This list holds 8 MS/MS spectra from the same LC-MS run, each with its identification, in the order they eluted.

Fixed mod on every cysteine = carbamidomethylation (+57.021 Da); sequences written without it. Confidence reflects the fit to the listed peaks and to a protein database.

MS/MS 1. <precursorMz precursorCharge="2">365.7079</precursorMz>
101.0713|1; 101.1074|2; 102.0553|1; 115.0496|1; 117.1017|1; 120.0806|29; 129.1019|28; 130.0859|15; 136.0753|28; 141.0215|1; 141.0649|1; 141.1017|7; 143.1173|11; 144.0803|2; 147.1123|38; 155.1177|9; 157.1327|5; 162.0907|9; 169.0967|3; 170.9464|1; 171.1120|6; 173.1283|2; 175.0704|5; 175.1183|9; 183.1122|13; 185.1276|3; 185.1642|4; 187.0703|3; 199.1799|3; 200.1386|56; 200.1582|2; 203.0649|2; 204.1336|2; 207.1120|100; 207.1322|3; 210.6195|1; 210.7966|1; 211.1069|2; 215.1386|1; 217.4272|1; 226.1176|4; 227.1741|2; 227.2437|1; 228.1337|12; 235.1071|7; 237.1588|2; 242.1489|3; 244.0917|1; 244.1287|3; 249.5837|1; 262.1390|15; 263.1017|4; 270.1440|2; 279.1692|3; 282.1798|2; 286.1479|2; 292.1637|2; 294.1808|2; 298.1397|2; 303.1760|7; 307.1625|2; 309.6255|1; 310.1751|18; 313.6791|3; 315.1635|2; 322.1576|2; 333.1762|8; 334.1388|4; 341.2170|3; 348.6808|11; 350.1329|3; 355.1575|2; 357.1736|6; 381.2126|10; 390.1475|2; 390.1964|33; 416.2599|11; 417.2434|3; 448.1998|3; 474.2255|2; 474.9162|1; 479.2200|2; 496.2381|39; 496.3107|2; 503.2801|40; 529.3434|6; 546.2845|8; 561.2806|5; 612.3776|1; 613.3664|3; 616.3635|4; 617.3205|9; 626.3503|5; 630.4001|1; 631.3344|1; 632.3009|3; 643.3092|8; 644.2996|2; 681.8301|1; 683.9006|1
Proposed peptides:
1. NLLGADK (prob. 0.99)
Formula: C31H55N9O11 | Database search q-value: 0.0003 | Species: Marchantia polymorpha | Order taken from the database: none
Peak assignments: 147.1123: y1, 262.1390: y2, 333.1762: y3, 390.1964: y4, 503.2801: y5, 616.3635: y6, 228.1337: b2, 341.2170: b3, 129.1019: y1-H2O, 130.0859: y1-NH3, 244.1287: y2-H2O, 315.1635: y3-H2O, 211.1069: b2-NH3, 381.2126: b4-NH3, 200.1386: a2, 242.1489: int LGA, 244.0917: int GAD, 357.1736: int LGAD, 101.1074: imm K

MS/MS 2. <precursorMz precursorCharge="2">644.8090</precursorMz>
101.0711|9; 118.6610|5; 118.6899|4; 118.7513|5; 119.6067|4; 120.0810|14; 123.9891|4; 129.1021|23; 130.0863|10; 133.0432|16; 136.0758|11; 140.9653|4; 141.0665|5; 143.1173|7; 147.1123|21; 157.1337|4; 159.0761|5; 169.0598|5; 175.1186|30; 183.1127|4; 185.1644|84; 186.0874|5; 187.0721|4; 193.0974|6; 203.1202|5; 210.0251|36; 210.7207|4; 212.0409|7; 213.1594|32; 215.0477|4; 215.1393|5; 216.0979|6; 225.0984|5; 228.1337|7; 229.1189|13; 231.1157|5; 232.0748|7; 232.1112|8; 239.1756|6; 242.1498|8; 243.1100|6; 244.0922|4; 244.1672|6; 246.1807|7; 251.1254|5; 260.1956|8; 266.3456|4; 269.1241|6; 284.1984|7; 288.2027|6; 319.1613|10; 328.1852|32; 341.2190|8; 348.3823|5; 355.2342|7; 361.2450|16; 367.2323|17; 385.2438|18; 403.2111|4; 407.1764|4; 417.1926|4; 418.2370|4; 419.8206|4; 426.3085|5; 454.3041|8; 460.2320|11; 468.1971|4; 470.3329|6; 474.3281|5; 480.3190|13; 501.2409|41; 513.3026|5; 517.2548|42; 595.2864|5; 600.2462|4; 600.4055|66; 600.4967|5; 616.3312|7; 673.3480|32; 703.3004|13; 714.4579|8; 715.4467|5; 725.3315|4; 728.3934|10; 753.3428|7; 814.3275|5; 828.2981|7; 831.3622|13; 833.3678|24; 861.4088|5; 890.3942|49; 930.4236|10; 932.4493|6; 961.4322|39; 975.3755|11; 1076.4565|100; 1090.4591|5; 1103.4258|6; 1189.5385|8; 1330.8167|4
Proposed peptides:
1. VLDAGCGVGGPMR (prob. 0.99)
Formula: C52H89N17O17S2 | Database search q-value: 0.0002 | Order taken from the database: P11-M12
Peak assignments: 175.1186: y1, 403.2111: y3, 460.2320: y4, 517.2548: y5, 616.3312: y6, 673.3480: y7, 833.3678: y8, 417.1926: y8++, 890.3942: y9, 961.4322: y10, 1076.4565: y11, 1189.5385: y12, 213.1594: b2, 328.1852: b3, 185.1644: a2, 159.0761: int DA-CO, 187.0721: int DA, 229.1189: int LD, 244.0922: int DAG, 133.0432: imm C(cam)

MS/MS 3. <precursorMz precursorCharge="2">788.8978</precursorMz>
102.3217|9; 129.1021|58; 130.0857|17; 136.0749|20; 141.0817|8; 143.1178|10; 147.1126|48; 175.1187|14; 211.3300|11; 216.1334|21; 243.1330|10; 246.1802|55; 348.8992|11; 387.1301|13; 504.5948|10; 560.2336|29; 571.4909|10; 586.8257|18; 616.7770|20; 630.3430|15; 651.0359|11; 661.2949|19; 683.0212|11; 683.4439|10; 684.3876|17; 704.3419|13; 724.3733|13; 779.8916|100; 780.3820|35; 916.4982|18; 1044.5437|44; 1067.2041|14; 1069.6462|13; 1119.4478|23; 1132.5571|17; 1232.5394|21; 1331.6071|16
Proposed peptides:
1. EGMSKQEAEELVVK (prob. 0.99)
Formula: C66H113N17O25S | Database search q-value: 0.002 | Species: Marchantia polymorpha | Order taken from the database: G2-M3, E7-E10
Peak assignments: 147.1126: y1, 246.1802: y2, 916.4982: y8, 1044.5437: y9, 586.8257: y10++, 630.3430: y11++, 724.3733: y13++, 661.2949: b6, 1119.4478: b10, 560.2336: b10++, 1232.5394: b11, 616.7770: b11++, 1331.6071: b12, 129.1021: y1-H2O, 130.0857: y1-NH3, 387.1301: b4-H2O, 779.8916: precursor-H2O++, 780.3820: precursor-NH3++, 216.1334: int SK, 243.1330: int EL

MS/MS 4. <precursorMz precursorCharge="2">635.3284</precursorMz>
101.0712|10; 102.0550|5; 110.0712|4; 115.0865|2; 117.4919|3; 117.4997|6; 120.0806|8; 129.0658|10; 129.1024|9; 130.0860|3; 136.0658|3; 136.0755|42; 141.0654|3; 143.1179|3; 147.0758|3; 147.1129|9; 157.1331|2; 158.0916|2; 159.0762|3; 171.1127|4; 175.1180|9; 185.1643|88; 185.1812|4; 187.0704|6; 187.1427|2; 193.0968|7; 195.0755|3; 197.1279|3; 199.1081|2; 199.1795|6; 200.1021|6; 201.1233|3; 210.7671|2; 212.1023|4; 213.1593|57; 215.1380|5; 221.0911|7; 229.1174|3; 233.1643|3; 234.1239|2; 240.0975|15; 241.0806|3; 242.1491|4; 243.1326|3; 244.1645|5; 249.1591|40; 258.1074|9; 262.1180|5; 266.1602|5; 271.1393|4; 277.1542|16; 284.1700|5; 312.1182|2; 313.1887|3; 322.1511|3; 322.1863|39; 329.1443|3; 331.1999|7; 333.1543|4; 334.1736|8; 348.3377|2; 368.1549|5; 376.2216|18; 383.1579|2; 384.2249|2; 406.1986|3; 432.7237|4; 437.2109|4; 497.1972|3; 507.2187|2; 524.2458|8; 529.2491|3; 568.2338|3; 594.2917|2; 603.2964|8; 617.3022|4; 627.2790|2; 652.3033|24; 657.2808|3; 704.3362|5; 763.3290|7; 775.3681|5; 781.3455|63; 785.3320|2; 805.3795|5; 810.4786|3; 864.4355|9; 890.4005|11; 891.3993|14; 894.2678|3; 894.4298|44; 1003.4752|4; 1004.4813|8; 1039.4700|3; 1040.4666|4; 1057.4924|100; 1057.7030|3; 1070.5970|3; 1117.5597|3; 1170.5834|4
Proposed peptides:
1. VIYIEQSDFR (prob. 0.99)
Formula: C58H88N14O18 | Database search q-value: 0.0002 | Order taken from the database: none
Peak assignments: 175.1180: y1, 322.1863: y2, 437.2109: y3, 524.2458: y4, 652.3033: y5, 781.3455: y6, 894.4298: y7, 1057.4924: y8, 529.2491: y8++, 1170.5834: y9, 213.1593: b2, 376.2216: b3, 158.0916: y1-NH3, 507.2187: y4-NH3, 763.3290: y6-H2O, 1040.4666: y8-NH3, 185.1643: a2, 215.1380: int IE-CO, 240.0975: int EQ-H2O, 243.1326: int IE, 249.1591: int IY-CO, 258.1074: int EQ, 277.1542: int IY, 406.1986: int YIE, 101.0712: imm Q, 102.0550: imm E, 120.0806: imm F, 136.0755: imm Y

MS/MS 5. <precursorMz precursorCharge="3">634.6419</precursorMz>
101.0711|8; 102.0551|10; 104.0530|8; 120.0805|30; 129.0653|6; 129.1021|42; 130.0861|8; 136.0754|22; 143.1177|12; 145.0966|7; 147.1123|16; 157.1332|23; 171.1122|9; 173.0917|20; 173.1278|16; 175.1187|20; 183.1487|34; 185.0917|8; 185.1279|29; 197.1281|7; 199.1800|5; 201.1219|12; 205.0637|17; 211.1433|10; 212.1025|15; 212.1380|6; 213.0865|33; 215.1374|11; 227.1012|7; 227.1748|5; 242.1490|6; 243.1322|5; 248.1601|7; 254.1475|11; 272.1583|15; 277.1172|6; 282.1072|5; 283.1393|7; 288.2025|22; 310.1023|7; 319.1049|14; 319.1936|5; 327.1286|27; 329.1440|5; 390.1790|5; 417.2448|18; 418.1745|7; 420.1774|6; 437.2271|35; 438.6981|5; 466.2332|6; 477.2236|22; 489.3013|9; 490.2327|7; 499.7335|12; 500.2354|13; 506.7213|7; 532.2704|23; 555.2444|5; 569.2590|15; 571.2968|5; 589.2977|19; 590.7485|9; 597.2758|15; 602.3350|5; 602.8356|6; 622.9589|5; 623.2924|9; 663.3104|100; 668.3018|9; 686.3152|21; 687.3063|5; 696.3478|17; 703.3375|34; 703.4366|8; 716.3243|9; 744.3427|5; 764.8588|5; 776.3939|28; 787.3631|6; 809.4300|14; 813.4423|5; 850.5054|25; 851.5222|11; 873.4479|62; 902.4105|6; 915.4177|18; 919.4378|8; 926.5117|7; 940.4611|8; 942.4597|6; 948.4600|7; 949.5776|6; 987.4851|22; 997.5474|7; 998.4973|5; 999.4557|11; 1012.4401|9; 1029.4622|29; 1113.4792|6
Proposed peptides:
1. KTMEVNPDNPIMDELR (prob. 0.99)
Formula: C79H132N22O28S2 | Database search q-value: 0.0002 | Species: Marchantia polymorpha | Order taken from the database: K1-E4, P7-D8
Peak assignments: 175.1187: y1, 288.2025: y2, 417.2448: y3, 532.2704: y4, 663.3104: y5, 776.3939: y6, 873.4479: y7, 437.2271: y7++, 987.4851: y8, 490.2327: b4, 589.2977: b5, 703.3375: b6, 915.4177: b8, 1029.4622: b9, 212.1380: b2-H2O, 571.2968: b5-H2O, 686.3152: b6-NH3, 1012.4401: b9-NH3, 506.7213: b9-NH3++, 555.2444: b10-NH3++, 327.1286: int NPD, 668.3018: int PDNPIM, 102.0551: imm E, 104.0530: imm M
Looks chimeric with: LASILESSTPNAFSSM[+15.9949]TK, charge 3, m/z 633.98; its peaks: 147.1123: y1, 185.1279: b2, 248.1601: y2, 272.1583: b3, 569.2590: y5, 716.3243: y6, 787.3631: y7

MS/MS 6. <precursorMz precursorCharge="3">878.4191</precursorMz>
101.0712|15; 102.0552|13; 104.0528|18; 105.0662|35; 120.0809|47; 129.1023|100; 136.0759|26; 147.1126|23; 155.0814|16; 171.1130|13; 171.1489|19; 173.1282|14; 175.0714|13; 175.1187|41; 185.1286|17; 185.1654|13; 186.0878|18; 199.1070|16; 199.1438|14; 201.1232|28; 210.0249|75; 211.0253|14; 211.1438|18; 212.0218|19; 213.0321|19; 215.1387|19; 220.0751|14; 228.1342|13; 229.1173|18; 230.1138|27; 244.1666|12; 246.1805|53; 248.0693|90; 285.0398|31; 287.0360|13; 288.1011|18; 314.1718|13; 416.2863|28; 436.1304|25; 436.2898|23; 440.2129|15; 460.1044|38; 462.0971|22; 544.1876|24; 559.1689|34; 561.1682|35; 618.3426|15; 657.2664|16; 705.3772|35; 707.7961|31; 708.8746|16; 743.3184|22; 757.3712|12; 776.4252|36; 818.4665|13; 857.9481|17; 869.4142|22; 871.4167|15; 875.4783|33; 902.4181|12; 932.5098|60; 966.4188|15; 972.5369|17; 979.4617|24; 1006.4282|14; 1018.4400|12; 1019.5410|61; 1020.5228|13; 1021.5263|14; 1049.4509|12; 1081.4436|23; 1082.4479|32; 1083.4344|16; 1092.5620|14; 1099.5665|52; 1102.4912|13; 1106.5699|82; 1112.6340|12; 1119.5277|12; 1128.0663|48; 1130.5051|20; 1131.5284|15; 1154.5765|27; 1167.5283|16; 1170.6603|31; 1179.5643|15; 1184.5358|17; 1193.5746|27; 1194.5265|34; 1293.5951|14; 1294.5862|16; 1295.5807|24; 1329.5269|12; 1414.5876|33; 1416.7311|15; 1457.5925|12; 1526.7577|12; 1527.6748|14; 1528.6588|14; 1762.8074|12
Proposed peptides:
1. SCMGPPLKPSEDDLSSGGLSSDGIKV (prob. 0.99)
Formula: C109H181N29O42S2 | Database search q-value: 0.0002 | Species: Marchantia polymorpha | Order taken from the database: S1-C2, P5-L7, P9-E11, S21-D22, G23-I24, K25-V26
Peak assignments: 246.1805: y2, 416.2863: y4, 618.3426: y6, 705.3772: y7, 818.4665: y8, 875.4783: y9, 932.5098: y10, 1019.5410: y11, 1106.5699: y12, 1762.8074: y18, 1099.5665: y22++, 1128.0663: y23++, 1193.5746: y24++, 248.0693: b2, 436.1304: b4, 743.3184: b7, 871.4167: b8, 1184.5358: b11, 1414.5876: b13, 707.7961: b13++, 1527.6748: b14, 1194.5265: b24++, 1167.5283: b11-NH3, 220.0751: a2, 228.1342: int GGL, 436.2898: int PPLK, 544.1876: int PSEDD, 657.2664: int PSEDDL, 102.0552: imm E, 104.0528: imm M

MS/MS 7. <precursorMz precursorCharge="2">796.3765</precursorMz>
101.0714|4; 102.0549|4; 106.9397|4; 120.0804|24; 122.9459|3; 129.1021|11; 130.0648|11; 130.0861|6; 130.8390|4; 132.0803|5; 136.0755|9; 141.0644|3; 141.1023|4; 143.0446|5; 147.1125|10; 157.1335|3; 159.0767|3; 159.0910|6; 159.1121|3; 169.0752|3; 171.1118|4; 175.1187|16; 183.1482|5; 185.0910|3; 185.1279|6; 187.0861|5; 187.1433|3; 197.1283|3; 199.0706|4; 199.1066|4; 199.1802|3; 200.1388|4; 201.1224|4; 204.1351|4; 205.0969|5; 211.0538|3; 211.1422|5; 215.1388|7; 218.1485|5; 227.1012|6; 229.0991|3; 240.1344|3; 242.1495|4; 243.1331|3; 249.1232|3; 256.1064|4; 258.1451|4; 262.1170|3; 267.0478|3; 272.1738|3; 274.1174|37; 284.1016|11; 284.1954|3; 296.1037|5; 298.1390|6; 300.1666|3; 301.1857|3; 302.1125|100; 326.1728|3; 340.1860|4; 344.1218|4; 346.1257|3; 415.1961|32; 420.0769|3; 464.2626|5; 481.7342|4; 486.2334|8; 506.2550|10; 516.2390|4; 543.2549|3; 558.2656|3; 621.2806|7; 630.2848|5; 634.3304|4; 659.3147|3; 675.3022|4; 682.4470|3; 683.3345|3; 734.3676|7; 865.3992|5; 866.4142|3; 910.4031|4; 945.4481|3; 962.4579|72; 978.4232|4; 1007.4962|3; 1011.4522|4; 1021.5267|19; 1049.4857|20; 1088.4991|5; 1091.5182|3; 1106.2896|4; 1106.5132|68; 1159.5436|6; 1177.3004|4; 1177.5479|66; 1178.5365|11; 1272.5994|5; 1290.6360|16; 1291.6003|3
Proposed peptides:
1. DWLAGSPMLDTTER (prob. 0.99)
Formula: C68H106N18O24S | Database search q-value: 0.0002 | Order taken from the database: D1-W2, T11-E13
Peak assignments: 175.1187: y1, 506.2550: y4, 621.2806: y5, 734.3676: y6, 865.3992: y7, 962.4579: y8, 481.7342: y8++, 1049.4857: y9, 1106.5132: y10, 1177.5479: y11, 1290.6360: y12, 302.1125: b2, 415.1961: b3, 486.2334: b4, 543.2549: b5, 630.2848: b6, 516.2390: y9-H2O++, 1088.4991: y10-H2O, 1159.5436: y11-H2O, 284.1016: b2-H2O, 274.1174: a2, 157.1335: int LA-CO, 185.0910: int SP, 185.1279: int LA, 229.0991: int PM, 242.1495: int LAG, 102.0549: imm E, 159.0910: imm W

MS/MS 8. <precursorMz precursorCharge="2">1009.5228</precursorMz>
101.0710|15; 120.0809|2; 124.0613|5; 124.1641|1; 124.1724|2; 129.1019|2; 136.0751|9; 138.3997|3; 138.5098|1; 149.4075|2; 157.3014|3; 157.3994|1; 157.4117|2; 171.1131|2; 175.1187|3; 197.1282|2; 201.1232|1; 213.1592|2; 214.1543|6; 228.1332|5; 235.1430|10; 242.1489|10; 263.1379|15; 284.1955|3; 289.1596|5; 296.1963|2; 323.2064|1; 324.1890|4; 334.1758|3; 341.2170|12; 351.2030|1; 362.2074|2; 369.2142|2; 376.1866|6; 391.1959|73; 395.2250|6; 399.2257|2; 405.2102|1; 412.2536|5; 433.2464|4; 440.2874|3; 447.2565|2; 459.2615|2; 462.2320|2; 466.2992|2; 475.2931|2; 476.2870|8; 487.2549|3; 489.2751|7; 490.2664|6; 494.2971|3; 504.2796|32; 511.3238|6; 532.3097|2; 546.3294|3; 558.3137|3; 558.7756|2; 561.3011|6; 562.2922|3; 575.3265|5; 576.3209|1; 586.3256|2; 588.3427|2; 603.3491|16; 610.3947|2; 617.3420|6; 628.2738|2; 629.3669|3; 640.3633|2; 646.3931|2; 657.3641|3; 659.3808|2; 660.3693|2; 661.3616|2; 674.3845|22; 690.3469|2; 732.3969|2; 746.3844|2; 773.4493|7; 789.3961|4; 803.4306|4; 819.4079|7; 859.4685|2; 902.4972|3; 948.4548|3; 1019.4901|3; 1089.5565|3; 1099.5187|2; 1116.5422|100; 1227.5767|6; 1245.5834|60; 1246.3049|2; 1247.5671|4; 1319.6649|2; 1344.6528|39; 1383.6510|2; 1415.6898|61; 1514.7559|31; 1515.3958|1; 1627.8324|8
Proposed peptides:
1. YVQIVAVEPAECAVLSGGR (prob. 0.99)
Formula: C88H144N24O28S | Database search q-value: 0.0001 | Species: Marchantia polymorpha | Order taken from the database: Y1-V2, L15-S16
Peak assignments: 175.1187: y1, 289.1596: y3, 489.2751: y5, 588.3427: y6, 659.3808: y7, 819.4079: y8, 948.4548: y9, 1019.4901: y10, 1116.5422: y11, 558.7756: y11++, 1245.5834: y12, 1344.6528: y13, 1415.6898: y14, 1514.7559: y15, 1627.8324: y16, 263.1379: b2, 391.1959: b3, 504.2796: b4, 603.3491: b5, 674.3845: b6, 773.4493: b7, 902.4972: b8, 1099.5187: y11-NH3, 1227.5767: y12-H2O, 487.2549: b4-NH3, 586.3256: b5-NH3, 657.3641: b6-NH3, 235.1430: a2, 476.2870: a4, 646.3931: a6, 171.1131: int VA, 201.1232: int LS, 213.1592: int IV, 214.1543: int QI-CO, 228.1332: int VQ, 242.1489: int QI, 284.1955: int IVA, 341.2170: int VQI, 412.2536: int QIVA, 440.2874: int VQIV, 628.2738: int PAECAV, 101.0710: imm Q, 136.0751: imm Y

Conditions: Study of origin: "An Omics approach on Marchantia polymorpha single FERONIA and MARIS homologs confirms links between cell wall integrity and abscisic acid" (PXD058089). Taxon: Marchantia polymorpha. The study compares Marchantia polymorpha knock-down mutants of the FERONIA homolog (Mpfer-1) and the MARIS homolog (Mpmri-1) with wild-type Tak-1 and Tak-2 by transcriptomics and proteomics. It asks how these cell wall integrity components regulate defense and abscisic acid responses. Digestion: trypsin. Data were collected with HCD fragmentation on Q Exactive Plus.